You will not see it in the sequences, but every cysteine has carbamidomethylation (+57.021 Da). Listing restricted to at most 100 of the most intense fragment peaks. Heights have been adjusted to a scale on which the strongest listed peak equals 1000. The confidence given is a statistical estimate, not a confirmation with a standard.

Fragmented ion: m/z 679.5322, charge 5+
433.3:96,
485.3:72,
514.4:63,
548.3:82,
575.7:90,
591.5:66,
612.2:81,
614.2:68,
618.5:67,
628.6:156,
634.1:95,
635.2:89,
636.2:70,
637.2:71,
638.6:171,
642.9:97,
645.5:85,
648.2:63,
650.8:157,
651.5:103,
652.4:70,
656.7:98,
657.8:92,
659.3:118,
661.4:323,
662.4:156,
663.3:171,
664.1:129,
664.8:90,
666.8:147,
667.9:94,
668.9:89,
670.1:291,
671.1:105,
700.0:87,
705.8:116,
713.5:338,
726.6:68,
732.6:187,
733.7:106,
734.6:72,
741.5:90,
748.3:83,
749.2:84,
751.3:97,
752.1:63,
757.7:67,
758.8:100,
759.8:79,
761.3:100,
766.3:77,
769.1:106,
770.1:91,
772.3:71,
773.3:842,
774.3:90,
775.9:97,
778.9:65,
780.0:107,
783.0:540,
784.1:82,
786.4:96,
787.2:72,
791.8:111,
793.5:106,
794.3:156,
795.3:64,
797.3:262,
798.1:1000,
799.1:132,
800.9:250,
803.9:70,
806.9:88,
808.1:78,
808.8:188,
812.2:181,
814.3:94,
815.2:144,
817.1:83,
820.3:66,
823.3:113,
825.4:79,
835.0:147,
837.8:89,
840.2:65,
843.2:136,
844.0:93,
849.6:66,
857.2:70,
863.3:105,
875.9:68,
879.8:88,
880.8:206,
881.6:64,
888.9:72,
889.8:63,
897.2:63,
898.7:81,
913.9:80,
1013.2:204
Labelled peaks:
- y17^2+, 1013.2
- y18^3+, 713.5
- b15^2+, 835.0
- y6-17, 773.3
- y6-17 isotope, 774.3
Ranking:
* GFVYMRESGDLINDAQELISNHLQKVMER with an M+1 precursor: weak, 60%
* GFVYMRESGDLINDAQ(deam)ELISNHLQKVMER: very weak, 10%
* GFVYMRESGDLIN(deam)DAQELISNHLQKVMER: very weak, 5%
* GFVYMRESGDLINDAQELISNHLQ(deam)KVMER: very weak, 5%
Observed mass: 3392.625 Da (M+1 peak)

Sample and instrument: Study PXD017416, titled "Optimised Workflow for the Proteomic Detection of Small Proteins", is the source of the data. The sample derives from Bacillus subtilis subsp. subtilis str. 168. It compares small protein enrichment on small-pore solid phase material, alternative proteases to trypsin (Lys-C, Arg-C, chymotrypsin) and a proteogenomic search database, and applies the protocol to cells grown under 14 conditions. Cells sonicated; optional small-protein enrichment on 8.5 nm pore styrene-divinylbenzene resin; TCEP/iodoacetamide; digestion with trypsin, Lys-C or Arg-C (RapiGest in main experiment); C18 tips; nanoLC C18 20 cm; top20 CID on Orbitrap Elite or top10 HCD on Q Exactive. Sample conditions: strain: 168 trp+; material: cells (intracellular proteins); extract: Arg-C digest; method: LTQ Orbitrap Elite, CID. The enzyme used for digestion was trypsin. Tandem mass spectra were obtained by CID. The fragment scans are low resolution (about ±0.5 m/z).